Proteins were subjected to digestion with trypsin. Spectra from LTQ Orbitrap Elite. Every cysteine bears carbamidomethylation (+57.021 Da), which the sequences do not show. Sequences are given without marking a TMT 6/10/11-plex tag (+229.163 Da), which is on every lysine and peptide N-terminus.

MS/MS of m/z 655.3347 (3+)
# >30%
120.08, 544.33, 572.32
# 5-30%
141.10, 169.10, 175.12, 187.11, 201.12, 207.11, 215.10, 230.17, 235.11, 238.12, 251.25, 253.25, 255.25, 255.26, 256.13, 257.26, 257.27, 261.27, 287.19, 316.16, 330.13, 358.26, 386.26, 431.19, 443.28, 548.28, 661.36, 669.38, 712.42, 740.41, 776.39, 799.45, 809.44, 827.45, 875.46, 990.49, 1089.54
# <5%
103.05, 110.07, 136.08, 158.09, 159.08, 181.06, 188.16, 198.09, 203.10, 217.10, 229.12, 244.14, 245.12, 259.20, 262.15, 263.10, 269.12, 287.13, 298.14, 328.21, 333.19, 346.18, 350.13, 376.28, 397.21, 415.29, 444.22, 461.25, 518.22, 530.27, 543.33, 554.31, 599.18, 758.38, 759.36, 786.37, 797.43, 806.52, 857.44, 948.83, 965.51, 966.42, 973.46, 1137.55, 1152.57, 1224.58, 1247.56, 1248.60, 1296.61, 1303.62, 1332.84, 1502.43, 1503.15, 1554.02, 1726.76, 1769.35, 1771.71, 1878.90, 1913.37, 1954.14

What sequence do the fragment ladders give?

At charge 3+, a precursor m/z of 655.3347 gives a neutral mass of 1962.982 Da.

y series | from C-terminus | start H2O + H+ (19.018):
y1 175.12: +156.10 = R
y2 262.15: +87.03 = S
y3 333.19: +71.04 = A
y4 461.25: +128.06 = Q
y5 548.28: +87.03 = S
y6 661.36: +113.08 = L/I
y7 776.39: +115.03 = D
y8 875.46: +99.07 = V
y9 990.49: +115.03 = D
y10 1137.55: +147.06 = F
y11 1224.58: +87.03 = S
From: last y ion; to: whole peptide (MH+); difference: 739.41 = a gap (residues unknown)

b ions, from the N-terminus, starting at a proton (1.007):
b1 287.19: +286.18 = G with the terminal +229.16
b2 386.26: +99.07 = V
b3 443.28: +57.02 = G
b4 572.32: +129.04 = E
b5 669.38: +97.06 = P
b6 740.41: +71.03 = A
b7 827.45: +87.04 = S
b9 1089.54: +262.09 = a gap that may be D + F, or M + M (this step gives no order)

For the matched peptide, GVGEPASFDVDLSQASR, the calculated mass is 1962.985 Da. These steps cannot tell L from I.

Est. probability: 99%
Matched peaks:
* 120.08 = F immonium
* 141.10 = int(PA-CO)
* 158.09 = y1-NH3+
* 159.08 = int(AS)
* 169.10 = int(PA)
* 175.12 = y1+
* 187.11 = int(DV-CO)
* 201.12 = int(LS)
* 207.11 = int(SF-CO)
* 215.10 = int(DV)
* 217.10 = int(SF-H2O)
* 229.12 = int(DL)
* 230.17 = intact tag
* 235.11 = int(SF)
* 238.12 = int(PAS-H2O)
* 244.14 = y2-H2O+
* 245.12 = y2-NH3+
* 256.13 = int(PAS)
* 259.20 = a1+
* 262.15 = y2+
* 263.10 = int(FD)
* 269.12 = int(SQA-H2O)
* 287.13 = int(SQA)
* 287.19 = b1+
* 298.14 = int(EPA)
* 316.16 = y3-NH3+
* 330.13 = int(DVD)
* 333.19 = y3+
* 350.13 = int(SFD)
* 358.26 = a2+
* 386.26 = b2+
* 415.29 = a3+
* 443.28 = b3+
* 444.22 = y4-NH3+
* 461.25 = y4+
* 518.22 = int(PASFD)
* 530.27 = y5-H2O+
* 544.33 = a4+
* 548.28 = y5+
* 554.31 = b4-H2O+
* 572.32 = b4+
* 661.36 = y6+
* 669.38 = b5+
* 712.42 = a6+
* 740.41 = b6+
* 758.38 = y7-H2O+
* 759.36 = y7-NH3+
* 776.39 = y7+
* 799.45 = a7+
* 809.44 = b7-H2O+
* 827.45 = b7+
* 857.44 = y8-H2O+
* 875.46 = y8+
* 973.46 = y9-NH3+
* 990.49 = y9+
* 1089.54 = b9+
* 1137.55 = y10+
* 1224.58 = y11+